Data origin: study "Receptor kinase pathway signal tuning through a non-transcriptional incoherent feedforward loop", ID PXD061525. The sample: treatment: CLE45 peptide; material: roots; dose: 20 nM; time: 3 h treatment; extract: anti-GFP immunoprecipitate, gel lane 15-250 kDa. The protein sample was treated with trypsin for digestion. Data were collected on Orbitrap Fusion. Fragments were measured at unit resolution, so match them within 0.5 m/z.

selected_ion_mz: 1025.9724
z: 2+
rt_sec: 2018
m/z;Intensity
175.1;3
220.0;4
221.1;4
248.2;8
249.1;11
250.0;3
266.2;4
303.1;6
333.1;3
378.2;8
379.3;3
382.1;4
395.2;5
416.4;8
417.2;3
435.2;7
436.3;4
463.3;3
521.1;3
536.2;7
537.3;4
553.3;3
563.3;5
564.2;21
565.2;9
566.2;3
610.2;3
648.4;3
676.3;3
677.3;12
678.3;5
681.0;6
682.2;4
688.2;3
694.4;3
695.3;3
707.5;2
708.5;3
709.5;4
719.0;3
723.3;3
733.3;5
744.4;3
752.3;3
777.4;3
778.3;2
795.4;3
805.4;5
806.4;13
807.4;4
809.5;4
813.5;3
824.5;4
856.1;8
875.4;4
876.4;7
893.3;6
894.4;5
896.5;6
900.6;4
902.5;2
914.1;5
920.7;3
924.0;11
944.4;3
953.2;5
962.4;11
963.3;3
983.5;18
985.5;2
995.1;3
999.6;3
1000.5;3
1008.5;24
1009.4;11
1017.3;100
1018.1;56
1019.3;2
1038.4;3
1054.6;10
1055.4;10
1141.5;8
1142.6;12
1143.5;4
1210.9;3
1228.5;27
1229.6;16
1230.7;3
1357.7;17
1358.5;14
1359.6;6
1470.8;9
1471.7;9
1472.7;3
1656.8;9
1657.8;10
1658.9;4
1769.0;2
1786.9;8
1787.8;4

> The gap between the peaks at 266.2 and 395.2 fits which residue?
The interval measures 129.0 and matches glutamate (E), residue mass 129.0.

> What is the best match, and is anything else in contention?
QHEGELESSASSTYELQR (0.99)

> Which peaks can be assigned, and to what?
[(175.1, "y1"), (303.1, "y2"), (416.4, "y3"), (708.5, "y5"), (809.5, "y6"), (896.5, "y7"), (983.5, "y8"), (1054.6, "y9"), (1141.5, "y10"), (1228.5, "y11"), (1357.7, "y12"), (1470.8, "y13"), (1656.8, "y15"), (962.4, "y17²⁺"), (266.2, "b2"), (395.2, "b3"), (694.4, "b6"), (248.2, "b2-H2O"), (249.1, "b2-NH3"), (378.2, "b3-NH3"), (435.2, "b4-NH3"), (563.3, "b5-H2O"), (564.2, "b5-NH3"), (676.3, "b6-H2O"), (677.3, "b6-NH3"), (805.4, "b7-H2O"), (806.4, "b7-NH3"), (553.3, "a5"), (795.4, "a7"), (1017.3, "parent-H2O²⁺"), (379.3, "b3-NH3 M+1"), (417.2, "y3 M+1"), (565.2, "b5-NH3 M+1"), (678.3, "b6-NH3 M+1"), (807.4, "b7-NH3 M+1"), (1229.6, "y11 M+1"), (1358.5, "y12 M+1"), (1471.7, "y13 M+1"), (1657.8, "y15 M+1")]

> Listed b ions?
b2, b3 and b6.

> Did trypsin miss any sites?
No missed sites.